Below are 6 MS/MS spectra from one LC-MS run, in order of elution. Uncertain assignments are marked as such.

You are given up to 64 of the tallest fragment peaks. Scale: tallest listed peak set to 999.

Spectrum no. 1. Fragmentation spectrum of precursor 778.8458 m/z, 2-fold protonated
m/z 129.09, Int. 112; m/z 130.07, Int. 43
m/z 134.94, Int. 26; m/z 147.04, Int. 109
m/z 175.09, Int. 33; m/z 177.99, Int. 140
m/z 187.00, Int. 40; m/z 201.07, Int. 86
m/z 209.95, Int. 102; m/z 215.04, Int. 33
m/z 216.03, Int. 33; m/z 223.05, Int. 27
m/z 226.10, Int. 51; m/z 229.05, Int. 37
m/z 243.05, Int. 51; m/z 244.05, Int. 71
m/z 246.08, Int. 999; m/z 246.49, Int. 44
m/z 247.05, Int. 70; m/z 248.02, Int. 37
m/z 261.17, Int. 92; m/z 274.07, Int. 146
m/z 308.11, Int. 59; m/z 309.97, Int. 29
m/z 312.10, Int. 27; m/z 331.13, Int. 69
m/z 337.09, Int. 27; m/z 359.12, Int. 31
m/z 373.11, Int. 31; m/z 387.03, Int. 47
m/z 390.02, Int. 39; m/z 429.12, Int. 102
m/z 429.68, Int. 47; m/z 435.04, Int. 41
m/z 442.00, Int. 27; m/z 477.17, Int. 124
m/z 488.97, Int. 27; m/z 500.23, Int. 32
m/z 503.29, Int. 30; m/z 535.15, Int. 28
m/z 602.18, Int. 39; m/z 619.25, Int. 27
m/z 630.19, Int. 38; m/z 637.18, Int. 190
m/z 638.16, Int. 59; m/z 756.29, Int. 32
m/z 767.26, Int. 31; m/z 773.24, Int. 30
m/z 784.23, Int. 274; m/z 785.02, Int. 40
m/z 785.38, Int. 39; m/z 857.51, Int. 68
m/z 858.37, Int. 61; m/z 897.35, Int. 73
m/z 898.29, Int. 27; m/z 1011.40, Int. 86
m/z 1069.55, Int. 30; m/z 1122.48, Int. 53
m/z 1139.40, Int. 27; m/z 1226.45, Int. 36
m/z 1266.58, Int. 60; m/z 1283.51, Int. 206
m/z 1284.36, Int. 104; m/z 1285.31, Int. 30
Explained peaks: y2 (261.17), y4 (477.17), y5 (637.18), y6 (784.23), y7 (897.35), y8 (1011.40), y10 (1226.45), y11 (1283.51), b1 (175.09), b2 (274.07), b3 (331.13), b7 (773.24), y1-H2O (129.09), y2-H2O (243.05), y2-NH3 (244.05), y3-NH3 (373.11), y5-H2O (619.25), y6-NH3 (767.26), y9-NH3 (1122.48), y11-NH3 (1266.58), b7-NH3 (756.29), a2 (246.08), y1 or a1 (147.04), y5 M+1 (638.16), y7 M+1 (898.29), y11 M+1 (1284.36)
Best match: (+43.01)-MVGSQNIFC(+57.02)SENK (fairly confident)

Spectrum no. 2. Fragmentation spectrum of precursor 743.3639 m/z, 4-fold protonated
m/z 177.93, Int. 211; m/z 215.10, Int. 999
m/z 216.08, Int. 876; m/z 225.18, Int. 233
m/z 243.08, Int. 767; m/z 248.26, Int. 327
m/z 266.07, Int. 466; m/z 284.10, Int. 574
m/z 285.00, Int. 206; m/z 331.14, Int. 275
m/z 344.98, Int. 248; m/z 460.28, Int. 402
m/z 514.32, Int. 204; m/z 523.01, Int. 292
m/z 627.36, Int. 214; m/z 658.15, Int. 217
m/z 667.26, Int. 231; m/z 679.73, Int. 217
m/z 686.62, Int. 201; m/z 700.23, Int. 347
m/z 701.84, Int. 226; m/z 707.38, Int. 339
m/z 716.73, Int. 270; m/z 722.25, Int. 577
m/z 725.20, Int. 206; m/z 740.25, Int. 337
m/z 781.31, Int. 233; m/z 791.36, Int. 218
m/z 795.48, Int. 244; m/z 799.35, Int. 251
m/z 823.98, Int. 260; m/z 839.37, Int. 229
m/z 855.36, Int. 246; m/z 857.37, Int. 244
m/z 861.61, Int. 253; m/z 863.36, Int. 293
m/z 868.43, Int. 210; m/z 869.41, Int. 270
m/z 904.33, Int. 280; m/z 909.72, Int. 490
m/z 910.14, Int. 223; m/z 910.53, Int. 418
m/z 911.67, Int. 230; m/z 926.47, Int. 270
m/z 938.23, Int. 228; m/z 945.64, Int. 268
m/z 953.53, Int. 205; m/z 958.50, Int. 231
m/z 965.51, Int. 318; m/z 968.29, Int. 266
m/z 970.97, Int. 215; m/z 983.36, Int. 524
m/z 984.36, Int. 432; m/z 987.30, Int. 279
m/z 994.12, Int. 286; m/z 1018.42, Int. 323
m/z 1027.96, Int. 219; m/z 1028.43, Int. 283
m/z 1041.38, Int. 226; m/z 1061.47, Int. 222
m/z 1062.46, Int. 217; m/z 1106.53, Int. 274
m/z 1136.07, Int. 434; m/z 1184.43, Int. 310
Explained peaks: y2 (284.10), y5 (627.36), y6 (740.25), y7 (868.43), y8 (983.36), y12++ (725.20), y13++ (799.35), y14++ (863.36), y16++ (970.97), y17++ (1027.96), y20+++ (795.48), y23+++ (910.14), b2 (243.08), b18+++ (701.84), y2-H2O (266.07), a2 (215.10)
Best match: IESQEN(+0.98)SKLSQEFHSLEDKLDLDHK (tentative); else IESQ(+0.98)ENSKLSQEFHSLEDKLDLDHK (doubtful); else IESQENSKLSQ(+0.98)EFHSLEDKLDLDHK (doubtful)

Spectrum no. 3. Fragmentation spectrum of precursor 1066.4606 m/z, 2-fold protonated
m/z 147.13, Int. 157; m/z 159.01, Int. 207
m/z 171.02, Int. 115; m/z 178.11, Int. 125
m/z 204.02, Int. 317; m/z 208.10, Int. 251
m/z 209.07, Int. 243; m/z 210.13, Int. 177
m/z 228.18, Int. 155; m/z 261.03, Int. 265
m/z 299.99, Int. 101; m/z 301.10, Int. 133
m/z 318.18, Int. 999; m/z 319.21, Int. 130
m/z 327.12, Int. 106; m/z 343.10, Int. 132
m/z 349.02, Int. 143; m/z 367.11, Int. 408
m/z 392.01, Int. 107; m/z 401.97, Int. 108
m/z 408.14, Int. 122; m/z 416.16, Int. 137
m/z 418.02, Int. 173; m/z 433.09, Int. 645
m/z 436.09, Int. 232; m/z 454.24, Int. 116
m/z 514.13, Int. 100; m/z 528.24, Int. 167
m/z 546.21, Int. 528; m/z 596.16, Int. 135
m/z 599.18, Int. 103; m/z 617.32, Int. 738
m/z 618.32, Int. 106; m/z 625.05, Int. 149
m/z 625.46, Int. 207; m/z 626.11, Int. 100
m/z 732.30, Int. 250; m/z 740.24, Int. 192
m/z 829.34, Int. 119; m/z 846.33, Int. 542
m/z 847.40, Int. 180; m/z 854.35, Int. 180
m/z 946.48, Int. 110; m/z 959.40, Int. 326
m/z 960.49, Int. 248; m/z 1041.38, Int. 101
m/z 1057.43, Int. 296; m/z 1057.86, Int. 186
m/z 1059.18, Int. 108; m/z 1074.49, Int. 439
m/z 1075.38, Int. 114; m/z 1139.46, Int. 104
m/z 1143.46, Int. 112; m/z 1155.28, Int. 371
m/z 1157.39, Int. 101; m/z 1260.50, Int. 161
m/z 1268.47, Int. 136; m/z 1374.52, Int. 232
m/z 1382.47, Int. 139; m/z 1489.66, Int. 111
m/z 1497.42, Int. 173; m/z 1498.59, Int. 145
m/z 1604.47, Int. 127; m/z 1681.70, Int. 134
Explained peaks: y1 (147.13), y2 (204.02), y3 (261.03), y4 (318.18), y5 (433.09), y6 (546.21), y7 (617.32), y8 (732.30), y9 (846.33), y10 (959.40), y11 (1074.49), y12 (1260.50), y13 (1374.52), y14 (1489.66), y15 (1604.47), y4-NH3 (301.10), y5-NH3 (416.16), y7-H2O (599.18), y9-NH3 (829.34), b2-H2O (208.10), b4-NH3 (367.11), b5-NH3 (454.24), b8-H2O (740.24), b9-H2O (854.35), b10-NH3 (1041.38), b11-H2O (1155.28), b12-H2O (1268.47), b13-H2O (1382.47), b16-H2O (1681.70), b6 or y6-H2O (528.24), immonium W (159.01), y7 M+1 (618.32), y9 M+1 (847.40), y10 M+1 (960.49), y11 M+1 (1075.38)
Best match: QPGTSGN(+0.98)DNWDLNDALDGGGK (fairly confident)

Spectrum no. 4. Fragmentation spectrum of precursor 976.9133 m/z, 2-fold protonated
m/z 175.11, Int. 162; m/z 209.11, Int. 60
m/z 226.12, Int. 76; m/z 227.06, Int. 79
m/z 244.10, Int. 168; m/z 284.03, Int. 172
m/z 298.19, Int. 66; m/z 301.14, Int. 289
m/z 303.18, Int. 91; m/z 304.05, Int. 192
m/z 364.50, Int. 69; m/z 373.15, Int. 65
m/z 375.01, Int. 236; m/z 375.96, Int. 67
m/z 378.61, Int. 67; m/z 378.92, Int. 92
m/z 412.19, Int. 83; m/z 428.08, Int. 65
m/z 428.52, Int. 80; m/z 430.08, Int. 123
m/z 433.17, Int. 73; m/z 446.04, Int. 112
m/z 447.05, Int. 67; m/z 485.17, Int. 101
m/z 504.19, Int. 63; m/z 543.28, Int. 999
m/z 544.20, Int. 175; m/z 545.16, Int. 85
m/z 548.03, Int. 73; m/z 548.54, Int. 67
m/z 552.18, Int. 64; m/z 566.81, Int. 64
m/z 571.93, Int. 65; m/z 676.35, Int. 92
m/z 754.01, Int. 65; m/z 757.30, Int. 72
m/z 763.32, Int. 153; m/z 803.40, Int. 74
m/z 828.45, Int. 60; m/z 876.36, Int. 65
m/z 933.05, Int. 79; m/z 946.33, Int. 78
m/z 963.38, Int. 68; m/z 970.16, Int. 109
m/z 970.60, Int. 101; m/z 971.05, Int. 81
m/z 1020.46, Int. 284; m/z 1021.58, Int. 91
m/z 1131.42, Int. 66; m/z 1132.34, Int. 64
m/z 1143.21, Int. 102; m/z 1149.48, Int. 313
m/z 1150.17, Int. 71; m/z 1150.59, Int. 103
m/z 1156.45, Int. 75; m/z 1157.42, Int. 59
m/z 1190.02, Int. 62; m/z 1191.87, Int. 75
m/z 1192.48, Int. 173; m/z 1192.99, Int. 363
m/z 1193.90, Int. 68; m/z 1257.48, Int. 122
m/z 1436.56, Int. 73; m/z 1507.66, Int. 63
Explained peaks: y2 (244.10), y3 (301.14), y4 (430.08), y5 (543.28), y7 (803.40), y8 (963.38), y9 (1020.46), y10 (1149.48), y13 (1507.66), b2 (304.05), b3 (375.01), b4 (446.04), b10 (1150.17), y2-H2O (226.12), y2-NH3 (227.06), y3-NH3 (284.03), y4-H2O (412.19), y8-NH3 (946.33), y10-H2O (1131.42), b4-H2O (428.08), b3 M+1 (375.96), y5 M+1 (544.20), y9 M+1 (1021.58)
Best match: C(+39.99)C(+57.02)AADDKEGC(+57.02)FLLEGPK (fairly confident)

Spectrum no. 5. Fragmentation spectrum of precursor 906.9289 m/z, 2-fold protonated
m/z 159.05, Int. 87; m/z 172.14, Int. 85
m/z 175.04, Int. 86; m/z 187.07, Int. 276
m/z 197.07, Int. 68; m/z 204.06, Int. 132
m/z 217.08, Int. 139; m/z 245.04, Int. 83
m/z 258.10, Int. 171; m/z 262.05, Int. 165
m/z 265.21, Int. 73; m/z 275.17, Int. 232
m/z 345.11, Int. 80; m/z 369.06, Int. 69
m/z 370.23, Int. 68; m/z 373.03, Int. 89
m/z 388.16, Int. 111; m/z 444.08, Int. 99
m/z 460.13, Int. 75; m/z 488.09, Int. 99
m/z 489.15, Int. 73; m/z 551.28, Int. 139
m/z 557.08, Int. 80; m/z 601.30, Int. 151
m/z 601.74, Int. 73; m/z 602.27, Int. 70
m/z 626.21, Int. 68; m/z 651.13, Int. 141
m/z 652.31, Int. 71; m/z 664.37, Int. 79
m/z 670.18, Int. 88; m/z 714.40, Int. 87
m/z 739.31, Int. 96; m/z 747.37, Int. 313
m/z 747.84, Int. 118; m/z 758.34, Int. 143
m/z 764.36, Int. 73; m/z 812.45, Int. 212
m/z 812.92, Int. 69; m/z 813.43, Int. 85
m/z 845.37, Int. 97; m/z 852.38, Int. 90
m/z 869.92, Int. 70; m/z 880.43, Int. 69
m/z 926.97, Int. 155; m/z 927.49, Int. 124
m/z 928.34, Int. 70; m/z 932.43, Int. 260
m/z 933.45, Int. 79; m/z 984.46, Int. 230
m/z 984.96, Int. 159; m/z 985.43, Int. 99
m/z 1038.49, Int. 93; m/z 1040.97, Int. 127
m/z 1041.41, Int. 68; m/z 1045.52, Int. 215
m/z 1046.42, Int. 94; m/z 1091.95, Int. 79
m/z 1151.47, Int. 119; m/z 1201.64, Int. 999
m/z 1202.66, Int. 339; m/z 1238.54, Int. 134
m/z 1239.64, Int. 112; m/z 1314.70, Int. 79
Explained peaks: y2 (204.06), y3 (275.17), y4 (388.16), y5 (551.28), y6 (664.37), y10 (1038.49), y11 (1151.47), y12 (1238.54), b2 (187.07), b3 (258.10), b4 (373.03), b5 (444.08), b6-H2O (557.08), a2 (159.05), a4 (345.11), a8 (747.37), y12 M+1 (1239.64)
Best match: GEADAMSLD(-18.01)GGYLYIAGK (leaning); else GEADAMS(-18.01)LDGGYLYIAGK (doubtful)

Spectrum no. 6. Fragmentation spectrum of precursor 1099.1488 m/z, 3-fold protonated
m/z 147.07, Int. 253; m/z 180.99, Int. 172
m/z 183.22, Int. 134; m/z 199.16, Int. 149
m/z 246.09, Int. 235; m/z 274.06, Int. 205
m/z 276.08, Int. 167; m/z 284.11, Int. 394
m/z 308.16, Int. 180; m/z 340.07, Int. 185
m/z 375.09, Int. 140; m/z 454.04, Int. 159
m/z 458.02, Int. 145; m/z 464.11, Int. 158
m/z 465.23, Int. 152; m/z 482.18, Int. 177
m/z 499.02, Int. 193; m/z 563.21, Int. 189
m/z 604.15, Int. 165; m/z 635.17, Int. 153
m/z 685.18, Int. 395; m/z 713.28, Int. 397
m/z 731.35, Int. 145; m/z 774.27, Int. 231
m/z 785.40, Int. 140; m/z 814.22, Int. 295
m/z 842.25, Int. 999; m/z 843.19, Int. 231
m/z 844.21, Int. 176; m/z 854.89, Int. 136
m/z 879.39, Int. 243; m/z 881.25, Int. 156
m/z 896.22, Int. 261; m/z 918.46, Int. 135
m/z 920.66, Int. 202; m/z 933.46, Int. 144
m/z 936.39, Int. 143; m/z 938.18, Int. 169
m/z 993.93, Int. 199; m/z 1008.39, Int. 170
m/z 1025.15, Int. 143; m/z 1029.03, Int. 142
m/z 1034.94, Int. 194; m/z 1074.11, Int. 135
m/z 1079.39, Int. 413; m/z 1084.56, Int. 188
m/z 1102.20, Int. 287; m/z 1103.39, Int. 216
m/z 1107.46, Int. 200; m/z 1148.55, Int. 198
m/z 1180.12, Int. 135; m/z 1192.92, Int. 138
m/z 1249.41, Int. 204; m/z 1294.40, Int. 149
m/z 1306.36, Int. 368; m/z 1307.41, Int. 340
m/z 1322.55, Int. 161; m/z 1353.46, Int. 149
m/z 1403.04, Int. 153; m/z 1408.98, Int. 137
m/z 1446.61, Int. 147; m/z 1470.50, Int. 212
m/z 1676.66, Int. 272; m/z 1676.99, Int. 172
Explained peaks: y1 (147.07), y2 (246.09), y4 (464.11), y5 (563.21), y9 (879.39), y10 (1008.39), y11 (1079.39), y26++ (1408.98), b6 (713.28), b7 (842.25), b9 (1102.20), b10 (1249.41), b11 (1306.36), a6 (685.18), a7 or y15++ (814.22), b7 M+1 (843.19), b9 M+1 (1103.39), b11 M+1 (1307.41)
Best match: C(+57.02)AC(+57.02)SN(-17.03)HEPYFGYAGAFKC(+57.02)LAEGSGDVAFVK (tentative)

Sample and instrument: Digestion of the proteins employed trypsin. Precursor fragmentation: HCD. Fragment m/z values are accurate only to about 0.5.